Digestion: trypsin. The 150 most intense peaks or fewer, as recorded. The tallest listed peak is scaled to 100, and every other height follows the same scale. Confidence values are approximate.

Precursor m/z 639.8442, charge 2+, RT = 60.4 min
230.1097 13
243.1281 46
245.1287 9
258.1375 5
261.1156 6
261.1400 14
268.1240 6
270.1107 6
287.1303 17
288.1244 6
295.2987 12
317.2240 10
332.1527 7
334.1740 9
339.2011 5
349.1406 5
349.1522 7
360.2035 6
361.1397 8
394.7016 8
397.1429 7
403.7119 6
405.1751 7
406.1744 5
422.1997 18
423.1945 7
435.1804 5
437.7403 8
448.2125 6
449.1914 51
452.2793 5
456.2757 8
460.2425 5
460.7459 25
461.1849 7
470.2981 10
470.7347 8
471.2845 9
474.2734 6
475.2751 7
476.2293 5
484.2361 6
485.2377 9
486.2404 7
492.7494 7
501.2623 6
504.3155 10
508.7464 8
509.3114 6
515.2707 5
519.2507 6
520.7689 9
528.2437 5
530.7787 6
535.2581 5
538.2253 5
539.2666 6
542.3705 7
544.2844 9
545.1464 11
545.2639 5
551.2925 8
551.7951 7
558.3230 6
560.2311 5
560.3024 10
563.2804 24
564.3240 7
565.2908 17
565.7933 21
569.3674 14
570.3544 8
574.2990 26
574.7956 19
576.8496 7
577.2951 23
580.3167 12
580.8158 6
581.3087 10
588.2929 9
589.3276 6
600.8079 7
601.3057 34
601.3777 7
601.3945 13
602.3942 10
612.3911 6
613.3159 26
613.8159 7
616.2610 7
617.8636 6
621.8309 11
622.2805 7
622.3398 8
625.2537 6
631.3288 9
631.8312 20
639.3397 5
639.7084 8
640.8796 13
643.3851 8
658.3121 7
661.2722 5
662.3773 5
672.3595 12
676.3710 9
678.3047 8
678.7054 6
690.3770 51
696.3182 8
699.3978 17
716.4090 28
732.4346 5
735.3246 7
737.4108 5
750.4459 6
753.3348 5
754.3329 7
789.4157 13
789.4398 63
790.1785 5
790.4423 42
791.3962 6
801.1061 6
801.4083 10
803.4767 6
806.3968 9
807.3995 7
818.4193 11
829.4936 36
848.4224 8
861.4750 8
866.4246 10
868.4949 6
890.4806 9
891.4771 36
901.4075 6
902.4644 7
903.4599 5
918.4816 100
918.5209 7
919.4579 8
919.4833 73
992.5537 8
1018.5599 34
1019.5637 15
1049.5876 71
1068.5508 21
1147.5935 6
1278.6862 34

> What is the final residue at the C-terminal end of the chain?
Leucine or isoleucine [L/I].

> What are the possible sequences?
TQGYIDKLVEL (99%)

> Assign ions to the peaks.
b2	230.1097
y2-H2O	243.1281
y2	261.1400
b3-NH3	270.1107
b3	287.1303
internal GYI	334.1740
y3	360.2035
b7-H2O²⁺	394.7016
b7²⁺	403.7119
internal DKLV	456.2757
b8²⁺	460.2425
b9-NH3²⁺	501.2623
b5-H2O	545.2639
b5	563.2804
b10-H2O²⁺	565.2908
b10-NH3²⁺	565.7933
b10²⁺	574.2990
b10²⁺ iso1	574.7956
y10-H2O²⁺	580.3167
y10-H2O²⁺ iso1	580.8158
y10²⁺	589.3276
y5	601.3945
y5 iso1	602.3942
precursor-NH3²⁺	631.3288
b6-NH3	661.2722
b6	678.3047
y6-NH3	699.3978
y6	716.4090
b7	806.3968
b7 iso1	807.3995
y7	829.4936
b8-NH3	902.4644
b8-NH3 iso1	903.4599
y8	992.5537
b9	1018.5599
b9 iso1	1019.5637
y9	1049.5876
b10	1147.5935
precursor	1278.6862

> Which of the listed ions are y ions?
y2, y3, y5, y6, y7, y8, y9 and y10.

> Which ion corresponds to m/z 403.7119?
The signal at m/z 403.7119 is annotated b7²⁺: the first 7 residues (TQGYIDK), charge 2+.

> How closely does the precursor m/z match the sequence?
Taking 639.8506 as the calculated m/z, the error equals -10.1 ppm.

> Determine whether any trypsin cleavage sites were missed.
Missed cleavages: 1; C-terminal to K7.